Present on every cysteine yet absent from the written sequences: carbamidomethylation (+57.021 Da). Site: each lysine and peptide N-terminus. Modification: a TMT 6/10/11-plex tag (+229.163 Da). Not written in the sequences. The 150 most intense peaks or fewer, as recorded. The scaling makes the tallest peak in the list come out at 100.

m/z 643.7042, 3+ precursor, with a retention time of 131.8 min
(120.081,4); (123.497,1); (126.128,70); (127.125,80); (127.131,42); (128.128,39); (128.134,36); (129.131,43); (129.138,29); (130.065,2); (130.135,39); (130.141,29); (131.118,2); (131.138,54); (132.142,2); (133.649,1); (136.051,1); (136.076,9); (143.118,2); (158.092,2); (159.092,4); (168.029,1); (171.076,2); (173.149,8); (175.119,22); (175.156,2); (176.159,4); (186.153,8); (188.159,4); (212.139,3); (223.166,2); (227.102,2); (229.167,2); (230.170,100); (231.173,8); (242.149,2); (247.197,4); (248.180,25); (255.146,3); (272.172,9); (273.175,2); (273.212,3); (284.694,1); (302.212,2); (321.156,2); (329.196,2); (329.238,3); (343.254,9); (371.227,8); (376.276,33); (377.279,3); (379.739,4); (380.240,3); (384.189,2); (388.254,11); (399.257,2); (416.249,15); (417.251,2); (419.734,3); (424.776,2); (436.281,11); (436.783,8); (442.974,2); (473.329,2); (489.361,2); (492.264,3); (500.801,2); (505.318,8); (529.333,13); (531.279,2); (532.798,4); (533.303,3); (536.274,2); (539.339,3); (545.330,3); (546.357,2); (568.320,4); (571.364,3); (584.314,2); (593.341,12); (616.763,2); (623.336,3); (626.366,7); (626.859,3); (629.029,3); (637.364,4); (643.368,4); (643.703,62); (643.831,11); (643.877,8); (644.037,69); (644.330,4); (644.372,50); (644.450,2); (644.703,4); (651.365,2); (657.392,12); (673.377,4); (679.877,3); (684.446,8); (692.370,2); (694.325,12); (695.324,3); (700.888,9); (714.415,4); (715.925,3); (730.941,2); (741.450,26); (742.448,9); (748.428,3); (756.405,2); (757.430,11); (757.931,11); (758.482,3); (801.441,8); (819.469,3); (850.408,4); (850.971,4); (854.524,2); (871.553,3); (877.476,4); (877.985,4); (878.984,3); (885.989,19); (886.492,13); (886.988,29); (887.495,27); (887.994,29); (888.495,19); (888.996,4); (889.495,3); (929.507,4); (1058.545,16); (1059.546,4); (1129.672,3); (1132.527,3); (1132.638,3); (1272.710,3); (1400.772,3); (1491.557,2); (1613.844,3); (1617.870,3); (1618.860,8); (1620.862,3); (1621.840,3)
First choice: WLQGSQELPREK
Est. probability: 99%
Molecular formula: C81[13C]8H143N21[15N]2O24
Calculated mass: 1928.0885 Da
Precursor mass error: +1.2 ppm
Intensity explained: 67%
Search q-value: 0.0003
Precursor neutral mass: 1928.091 Da
Residues whose order the peaks leave open: P9-R10
Interpreted peaks: 376.276 is y(1); 505.318 is y(2); 379.739 is y(4)²⁺; 871.553 is y(5); 436.281 is y(5)²⁺; 500.801 is y(6)²⁺; 1272.710 is y(9); 1400.772 is y(10); 700.888 is y(10)²⁺; 757.430 is y(11)²⁺; 416.249 is b(1); 529.333 is b(2); 657.392 is b(3); 714.415 is b(4); 801.441 is b(5); 929.507 is b(6); 1058.545 is b(7); 741.450 is y(4)-NH3; 371.227 is y(4)-NH3²⁺; 854.524 is y(5)-NH3; 692.370 is y(10)-NH3²⁺; 748.428 is y(11)-H2O²⁺; 388.254 is a(1); 643.703 is precursor³⁺; 159.092 is W immonium; 230.170 is cleaved tag; 126.128 is reporter; 127.125 is reporter; 127.131 is reporter; 128.128 is reporter; 128.134 is reporter; 129.131 is reporter; 129.138 is reporter; 130.135 is reporter; 130.141 is reporter; 131.138 is reporter; 132.142 is reporter isotope; 231.173 is cleaved tag isotope; 377.279 is y(1) isotope; 380.240 is y(4)²⁺ isotope; 417.251 is b(1) isotope; 436.783 is y(5)²⁺ isotope; 644.037 is precursor³⁺ isotope; 644.372 is precursor³⁺ 2nd isotope; 644.703 is precursor³⁺ 3rd isotope; 742.448 is y(4)-NH3 isotope; 757.931 is y(11)²⁺ isotope; 1059.546 is b(7) isotope

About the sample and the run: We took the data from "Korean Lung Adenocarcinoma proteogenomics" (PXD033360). The sample material stems from Homo sapiens. Proteins were digested with trypsin. The measurements used Q Exactive as the mass spectrometer and HCD for fragmentation.